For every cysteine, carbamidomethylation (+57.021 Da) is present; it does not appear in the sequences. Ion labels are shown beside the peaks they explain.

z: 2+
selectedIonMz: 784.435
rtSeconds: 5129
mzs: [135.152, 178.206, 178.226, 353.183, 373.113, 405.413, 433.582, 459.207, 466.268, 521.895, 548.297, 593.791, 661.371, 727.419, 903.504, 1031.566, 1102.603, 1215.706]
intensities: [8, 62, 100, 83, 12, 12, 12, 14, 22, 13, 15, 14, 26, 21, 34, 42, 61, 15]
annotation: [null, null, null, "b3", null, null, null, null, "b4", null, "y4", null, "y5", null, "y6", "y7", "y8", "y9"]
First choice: [Gln->pyro-Glu]-QIQLAQK[GG]LEIMR, 99%
Modified residues: cyclisation to pyroglutamate on the N-terminus and a diglycine remnant of ubiquitin on K7; Elemental formula: C68H118N20O20S; Calculated mass: 1566.8552 Da; Explained intensity: 53%; Backbone bonds with an ion: 6 of 11; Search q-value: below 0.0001; Protein: Hepatocyte growth factor-regulated tyrosine kinase substrate (HGS, O14964); Residues: 507-518; Protein's organism: Homo sapiens; Precursor neutral mass: 1566.855 Da; Residues the ladder does not order: Q1-Q3, E9-R12

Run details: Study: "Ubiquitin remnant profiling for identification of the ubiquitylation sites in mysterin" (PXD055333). The sample comes from Homo sapiens. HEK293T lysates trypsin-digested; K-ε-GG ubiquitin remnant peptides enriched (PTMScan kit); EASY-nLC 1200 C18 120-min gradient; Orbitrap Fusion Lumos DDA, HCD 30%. Experimental condition: strain: HEK293T; material: cells; genotype: mysterin ATPase mutant (K2426A/K2775A) overexpression; extract: K-ε-GG ubiquitin remnant peptide enrichment. The sample was digested using trypsin. MS/MS on Orbitrap Fusion Lumos, fragmentation by HCD.